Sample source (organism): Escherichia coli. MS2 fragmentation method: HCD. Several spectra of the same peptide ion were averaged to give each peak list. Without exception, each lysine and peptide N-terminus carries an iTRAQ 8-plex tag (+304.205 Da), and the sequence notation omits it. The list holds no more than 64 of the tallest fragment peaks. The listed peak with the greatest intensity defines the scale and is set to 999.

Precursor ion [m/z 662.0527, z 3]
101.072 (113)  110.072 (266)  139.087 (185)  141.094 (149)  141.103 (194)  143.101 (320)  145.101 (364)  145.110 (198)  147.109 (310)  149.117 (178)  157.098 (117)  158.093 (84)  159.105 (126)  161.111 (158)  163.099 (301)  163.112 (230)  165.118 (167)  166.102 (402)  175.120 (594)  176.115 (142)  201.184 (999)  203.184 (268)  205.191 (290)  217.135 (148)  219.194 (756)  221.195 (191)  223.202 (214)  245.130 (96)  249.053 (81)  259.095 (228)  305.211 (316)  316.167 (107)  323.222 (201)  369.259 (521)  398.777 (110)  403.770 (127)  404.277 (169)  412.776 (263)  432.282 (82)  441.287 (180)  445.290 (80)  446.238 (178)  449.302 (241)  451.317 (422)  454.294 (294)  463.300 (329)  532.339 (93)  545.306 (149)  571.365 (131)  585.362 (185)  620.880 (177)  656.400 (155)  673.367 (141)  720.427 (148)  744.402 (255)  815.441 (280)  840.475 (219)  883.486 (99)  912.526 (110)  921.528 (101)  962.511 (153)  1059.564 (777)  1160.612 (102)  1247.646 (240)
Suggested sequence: KSTPFAAQVAAER, confident
PTMs: only the fixed ones
Matched intensity: 38%
From protein: Small ribosomal subunit protein uS11 (rpsK, P0A7R9)
Residues: 57-69
Order not shown by the fragments: A10-E12
Assigned peaks:
101.07 → imm. Q
158.09 → y1-NH3
175.12 → y1
305.21 → whole tag
316.17 → internal PFA
369.26 → b1++
403.77 → b2-H2O++
412.78 → b2++
446.24 → y4
454.29 → b3-H2O++
463.30 → b3++
545.31 → y5
585.36 → b5++
620.88 → b6++
656.40 → b7++
673.37 → y6
720.43 → b8++
744.40 → y7
815.44 → y8
962.51 → y9
1059.56 → y10
1160.61 → y11
1247.65 → y12